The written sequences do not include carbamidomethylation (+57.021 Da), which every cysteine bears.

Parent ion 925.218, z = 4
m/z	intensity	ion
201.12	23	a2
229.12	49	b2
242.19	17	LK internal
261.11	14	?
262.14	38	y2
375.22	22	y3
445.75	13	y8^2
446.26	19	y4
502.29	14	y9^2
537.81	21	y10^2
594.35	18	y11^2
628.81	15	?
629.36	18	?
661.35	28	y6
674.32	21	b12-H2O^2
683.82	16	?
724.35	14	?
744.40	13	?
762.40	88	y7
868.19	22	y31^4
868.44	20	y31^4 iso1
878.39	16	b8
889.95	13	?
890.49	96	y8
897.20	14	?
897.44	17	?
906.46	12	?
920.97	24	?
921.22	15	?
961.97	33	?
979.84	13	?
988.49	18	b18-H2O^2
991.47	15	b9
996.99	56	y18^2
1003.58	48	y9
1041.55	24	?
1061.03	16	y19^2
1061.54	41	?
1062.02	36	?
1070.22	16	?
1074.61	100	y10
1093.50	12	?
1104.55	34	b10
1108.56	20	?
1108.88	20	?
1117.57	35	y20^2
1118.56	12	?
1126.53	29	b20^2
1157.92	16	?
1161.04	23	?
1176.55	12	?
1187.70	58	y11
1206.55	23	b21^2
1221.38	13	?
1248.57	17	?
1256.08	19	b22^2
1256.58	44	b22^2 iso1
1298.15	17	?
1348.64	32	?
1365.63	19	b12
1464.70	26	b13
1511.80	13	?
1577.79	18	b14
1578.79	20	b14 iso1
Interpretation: LDFDSGKDLLCTVLKACGEECVIAIKTNTALDK (prob. 0.99)
Modified residues: only the fixed ones; Chemical formula: C158H265N41O54S3; Calculated mass: 3696.8413 Da; Backbone bonds with an ion: 19 of 32; Taxon: Drosophila melanogaster; Neutral mass: 3696.843 Da

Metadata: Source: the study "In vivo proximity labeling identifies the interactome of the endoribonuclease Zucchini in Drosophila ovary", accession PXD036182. Sample source (organism): Drosophila melanogaster. Conditions of this sample: material: ovary; extract: streptavidin-enriched biotinylated peptides. Peptides were generated by digestion with trypsin. Recorded with HCD fragmentation (instrument: Orbitrap Eclipse).